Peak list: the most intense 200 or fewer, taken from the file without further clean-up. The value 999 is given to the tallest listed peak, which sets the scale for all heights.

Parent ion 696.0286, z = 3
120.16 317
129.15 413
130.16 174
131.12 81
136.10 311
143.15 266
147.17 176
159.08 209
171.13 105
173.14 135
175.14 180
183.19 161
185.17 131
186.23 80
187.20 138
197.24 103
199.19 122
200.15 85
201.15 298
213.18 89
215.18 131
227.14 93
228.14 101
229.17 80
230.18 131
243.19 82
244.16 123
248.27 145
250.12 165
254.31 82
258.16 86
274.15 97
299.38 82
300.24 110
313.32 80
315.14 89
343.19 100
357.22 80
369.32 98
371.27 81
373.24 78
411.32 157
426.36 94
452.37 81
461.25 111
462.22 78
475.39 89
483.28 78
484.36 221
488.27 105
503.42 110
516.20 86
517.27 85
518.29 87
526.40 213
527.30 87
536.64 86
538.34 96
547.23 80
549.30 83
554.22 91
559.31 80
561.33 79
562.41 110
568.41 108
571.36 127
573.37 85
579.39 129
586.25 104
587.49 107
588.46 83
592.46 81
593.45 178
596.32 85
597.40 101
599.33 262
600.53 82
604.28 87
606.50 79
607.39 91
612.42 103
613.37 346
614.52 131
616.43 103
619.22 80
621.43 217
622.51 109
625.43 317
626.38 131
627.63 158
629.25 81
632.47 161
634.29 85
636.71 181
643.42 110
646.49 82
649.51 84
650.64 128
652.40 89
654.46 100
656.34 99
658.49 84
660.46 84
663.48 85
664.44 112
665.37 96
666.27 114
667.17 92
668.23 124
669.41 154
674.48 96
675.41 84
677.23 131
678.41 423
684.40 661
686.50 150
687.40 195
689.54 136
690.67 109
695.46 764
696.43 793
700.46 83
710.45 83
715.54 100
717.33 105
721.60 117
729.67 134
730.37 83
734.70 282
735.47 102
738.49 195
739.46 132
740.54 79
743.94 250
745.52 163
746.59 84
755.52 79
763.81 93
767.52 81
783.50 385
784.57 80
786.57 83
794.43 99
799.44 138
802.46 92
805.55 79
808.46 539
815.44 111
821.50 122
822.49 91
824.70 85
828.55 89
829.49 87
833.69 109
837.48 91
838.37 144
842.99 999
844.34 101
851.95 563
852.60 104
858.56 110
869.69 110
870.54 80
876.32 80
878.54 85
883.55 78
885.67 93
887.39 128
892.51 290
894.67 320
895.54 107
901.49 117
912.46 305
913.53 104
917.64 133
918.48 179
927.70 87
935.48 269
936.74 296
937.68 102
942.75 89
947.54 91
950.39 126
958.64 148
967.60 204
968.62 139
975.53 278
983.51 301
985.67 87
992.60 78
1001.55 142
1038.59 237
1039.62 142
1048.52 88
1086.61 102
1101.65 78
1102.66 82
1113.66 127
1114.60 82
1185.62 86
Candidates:
* (+57.02)-VRVNVLNDALNSIC(+57.02)NAEK (60%)
Labelled peaks: 129.15 is a1 or y1-H2O, 147.17 is y1, 313.32 is b2 or b5 2+, 461.25 is y4, 526.40 is b4, 527.30 is b4 M+1, 621.43 is y5, 622.51 is y5 M+1, 625.43 is b5, 626.38 is b5 M+1, 738.49 is b6, 821.50 is y7, 852.60 is b7, 935.48 is y8, 967.60 is b8, 968.62 is b8 M+1, 1038.59 is b9, 1039.62 is b9 M+1, 1048.52 is y9, 1101.65 is y10-H2O

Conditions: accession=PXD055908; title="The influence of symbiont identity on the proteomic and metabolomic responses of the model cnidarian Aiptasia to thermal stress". The sample is from Exaiptasia diaphana. Sample conditions: material: host tissue fraction (symbionts removed). Digest: trypsin. The fragmentation method was HCD, and the measurements were made on Orbitrap Fusion Lumos. Low-resolution MS/MS; allow 0.5 m/z on fragment masses.